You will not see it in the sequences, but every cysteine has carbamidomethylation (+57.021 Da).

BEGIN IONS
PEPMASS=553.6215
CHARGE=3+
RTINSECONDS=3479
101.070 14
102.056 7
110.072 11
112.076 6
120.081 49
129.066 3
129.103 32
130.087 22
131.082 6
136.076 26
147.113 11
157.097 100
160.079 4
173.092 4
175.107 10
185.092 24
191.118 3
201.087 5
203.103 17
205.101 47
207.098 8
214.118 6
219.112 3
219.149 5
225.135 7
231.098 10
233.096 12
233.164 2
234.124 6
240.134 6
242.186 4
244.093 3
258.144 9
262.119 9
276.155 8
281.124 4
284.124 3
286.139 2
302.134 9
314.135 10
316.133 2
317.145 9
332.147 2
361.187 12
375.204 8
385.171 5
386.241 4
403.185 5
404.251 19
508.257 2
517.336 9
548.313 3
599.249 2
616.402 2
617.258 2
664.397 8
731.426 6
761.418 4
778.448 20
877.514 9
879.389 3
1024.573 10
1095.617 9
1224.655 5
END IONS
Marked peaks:
- 147.113: y_1
- 276.155: y_2
- 404.251: y_3
- 517.336: y_4
- 664.397: y_5
- 778.448: y_6
- 877.514: y_7
- 1024.573: y_8
- 1095.617: y_9
- 548.313: y_9++
- 1224.655: y_10
- 233.096: b_2
- 129.103: y_1-H2O
- 130.087: y_1-NH3
- 258.144: y_2-H2O
- 386.241: y_3-H2O
- 761.418: y_6-NH3
- 316.133: b_3-H2O
- 617.258: b_6-H2O
- 205.101: a_2
- 284.124: internal-TEA-H2O
- 302.134: internal-TEA
- 314.135: internal-TTE-H2O
- 332.147: internal-TTE
- 361.187: internal-FVN
- 375.204: internal-NFI
- 403.185: internal-TTEA
- 508.257: internal-FVNF
- 102.056: immonium E
- 120.081: immonium F
Candidate: TMTTEAFVNFIKEK (99%)
Modified residues: none
Monoisotopic mass: 1657.8385 Da
Precursor mass error: +2.5 ppm
Cleavages seen: 11 of 13
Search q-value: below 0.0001
Observed mass: 1657.843 Da
Residues the ladder does not order: T1-M2

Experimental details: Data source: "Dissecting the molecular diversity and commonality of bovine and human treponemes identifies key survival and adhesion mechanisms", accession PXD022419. The proteins underwent trypsin digestion. Mass spectrometer used: Q Exactive.